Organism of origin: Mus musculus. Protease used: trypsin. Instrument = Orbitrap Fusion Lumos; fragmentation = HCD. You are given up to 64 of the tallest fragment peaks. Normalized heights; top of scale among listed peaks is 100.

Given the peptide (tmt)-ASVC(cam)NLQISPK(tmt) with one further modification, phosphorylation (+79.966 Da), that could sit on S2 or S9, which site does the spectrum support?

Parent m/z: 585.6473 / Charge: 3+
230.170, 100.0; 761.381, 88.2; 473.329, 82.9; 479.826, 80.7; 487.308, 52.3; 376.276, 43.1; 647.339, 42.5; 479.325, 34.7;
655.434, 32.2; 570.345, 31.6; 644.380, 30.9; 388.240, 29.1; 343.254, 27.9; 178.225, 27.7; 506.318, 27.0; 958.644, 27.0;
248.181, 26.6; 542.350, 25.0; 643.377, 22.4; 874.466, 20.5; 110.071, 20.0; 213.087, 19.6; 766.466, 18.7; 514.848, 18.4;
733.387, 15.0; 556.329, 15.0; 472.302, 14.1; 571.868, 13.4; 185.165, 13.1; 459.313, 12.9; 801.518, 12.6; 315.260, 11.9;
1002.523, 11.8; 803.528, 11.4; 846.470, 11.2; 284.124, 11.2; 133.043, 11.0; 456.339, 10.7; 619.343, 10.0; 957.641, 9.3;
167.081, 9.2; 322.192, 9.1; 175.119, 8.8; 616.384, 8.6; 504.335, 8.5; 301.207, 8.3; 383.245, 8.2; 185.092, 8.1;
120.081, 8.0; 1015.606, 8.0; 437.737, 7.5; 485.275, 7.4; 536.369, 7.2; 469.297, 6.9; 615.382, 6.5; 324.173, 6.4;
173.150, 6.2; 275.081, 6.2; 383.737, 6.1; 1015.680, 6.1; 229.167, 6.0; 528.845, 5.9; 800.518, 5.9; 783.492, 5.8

A fit to b3 at 487.308, b4 at 647.339 and b5 at 761.381 is obtained with S9 and not with S2. The site is S9, that is, (tmt)-ASVC(cam)NLQIS(ph)PK(tmt).

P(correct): 99%
Identified fragments:
| m/z | ion |
|---|---|
| 230.170 | whole tag |
| 761.381 | b5 |
| 473.329 | y2 |
| 487.308 | b3 |
| 376.276 | y1 |
| 647.339 | b4 |
| 655.434 | y4-98 |
| 388.240 | b2 |
| 542.350 | y3-98 |
| 874.466 | b6 |
| 733.387 | a5 |
| 459.313 | a3 |
| 1002.523 | b7 |
| 846.470 | a6 |
| 133.043 | immonium C(cam) |
| 619.343 | a4 |
| 301.207 | b1 |
| 469.297 | b3-18 |
| 783.492 | y5-98 |